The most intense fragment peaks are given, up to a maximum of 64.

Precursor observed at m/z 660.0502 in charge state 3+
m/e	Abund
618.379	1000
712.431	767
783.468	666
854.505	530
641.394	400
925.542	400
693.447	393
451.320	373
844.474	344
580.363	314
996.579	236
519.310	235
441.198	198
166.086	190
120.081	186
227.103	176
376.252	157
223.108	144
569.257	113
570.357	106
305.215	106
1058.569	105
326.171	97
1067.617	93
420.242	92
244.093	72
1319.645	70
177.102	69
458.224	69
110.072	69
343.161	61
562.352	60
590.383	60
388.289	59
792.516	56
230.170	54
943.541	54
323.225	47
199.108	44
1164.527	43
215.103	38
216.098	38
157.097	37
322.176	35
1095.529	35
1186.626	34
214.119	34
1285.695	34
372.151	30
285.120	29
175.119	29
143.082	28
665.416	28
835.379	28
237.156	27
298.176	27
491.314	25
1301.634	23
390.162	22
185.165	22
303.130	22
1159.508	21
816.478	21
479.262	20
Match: [TMTpro]-DVVPEVN[Deamidated]QVLEK[TMTpro]
Confidence in the match: 98%
Elemental formula: C76[13C]14H150N16[15N]4O28
Calculated mass: 1977.1280 Da
Precursor error: +0.4 ppm
Protein match: Glucose-6-phosphate isomerase (GPI, A0A9F2WK37)
Location: 90-101
Precursor neutral mass: 1977.129 Da
Assigned peaks:
- b_3+, 618.379
- y_3+, 693.447
- y_1+, 451.320
- b_5+, 844.474
- y_2+, 580.363
- b_2+, 519.310
- internal-PEVN[Deamidated], 441.198
- internal-PEVN[Deamidated]Q, 569.257
- cleaved tag, 305.215
- b_7+, 1058.569
- internal-VPE, 326.171
- b_1+, 420.242
- internal-VN[Deamidated]Q, 343.161
- y_2-H2O+, 562.352
- a_3+, 590.383
- y_4+, 792.516
- b_6+, 943.541
- b_8+, 1186.626
- b_9+, 1285.695
- a_2+, 491.314
- a_5+, 816.478

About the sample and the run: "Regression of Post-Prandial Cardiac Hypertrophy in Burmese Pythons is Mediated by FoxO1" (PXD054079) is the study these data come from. The sample analysed here came from Python bivittatus. Conditions of this sample: material: heart ventricle tissue; mixed: pooled feeding timepoints (TMT multiplex). The digest was prepared with trypsin. Analysis was carried out on Q Exactive HF-X. The software merged each recognised isotope cluster into one peak at charge 1.